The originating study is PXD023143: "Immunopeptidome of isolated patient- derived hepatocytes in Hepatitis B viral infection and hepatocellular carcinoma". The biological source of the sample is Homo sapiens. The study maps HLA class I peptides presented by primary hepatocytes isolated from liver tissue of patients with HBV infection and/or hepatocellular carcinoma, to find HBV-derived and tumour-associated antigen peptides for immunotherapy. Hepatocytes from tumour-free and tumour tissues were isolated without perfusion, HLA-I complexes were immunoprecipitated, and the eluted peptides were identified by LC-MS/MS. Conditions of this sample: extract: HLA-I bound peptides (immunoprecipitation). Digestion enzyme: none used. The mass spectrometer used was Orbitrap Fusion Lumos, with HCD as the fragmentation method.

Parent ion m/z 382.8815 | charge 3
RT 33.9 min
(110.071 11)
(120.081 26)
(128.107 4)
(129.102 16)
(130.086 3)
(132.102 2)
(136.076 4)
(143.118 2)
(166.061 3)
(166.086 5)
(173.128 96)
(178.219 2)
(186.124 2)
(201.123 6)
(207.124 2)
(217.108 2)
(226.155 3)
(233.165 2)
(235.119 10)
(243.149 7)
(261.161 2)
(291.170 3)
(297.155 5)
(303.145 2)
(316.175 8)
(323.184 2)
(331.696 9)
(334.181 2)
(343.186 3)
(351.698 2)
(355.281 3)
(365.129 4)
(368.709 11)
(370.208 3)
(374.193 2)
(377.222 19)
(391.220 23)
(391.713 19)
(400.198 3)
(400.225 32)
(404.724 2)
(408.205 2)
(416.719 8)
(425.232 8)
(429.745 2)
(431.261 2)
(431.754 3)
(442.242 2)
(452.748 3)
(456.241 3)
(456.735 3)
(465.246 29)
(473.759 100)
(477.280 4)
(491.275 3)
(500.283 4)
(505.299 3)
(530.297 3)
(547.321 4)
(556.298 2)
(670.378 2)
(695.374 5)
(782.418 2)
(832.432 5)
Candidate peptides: {"SLPHRRPHF": "confident"}
Mods: none; Formula: C52H79N19O11; Calculated monoisotopic mass: 1145.6206 Da; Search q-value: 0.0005; Protein: Clusterin (CLU, P10909); Position in protein: 210-218; Precursor neutral mass: 1145.623 Da; Order not fixed by the main ion series: H4-R5
Explained peaks: 473.759 y7(2+); 173.128 a2; 465.246 y7-NH3(2+); 120.081 immonium F; 391.220 int PHR; 110.071 immonium H; 235.119 int PH; 425.232 y6(2+); 416.719 y6-NH3(2+); 316.175 y7(3+); 201.123 b2; 166.086 y1; 695.374 y5-NH3; 832.432 y6-NH3; 547.321 int PHRR; 530.297 y8(2+); 400.198 y3; 491.275 b8(2+); 207.124 int PH-CO; 303.145 y2; 556.298 y4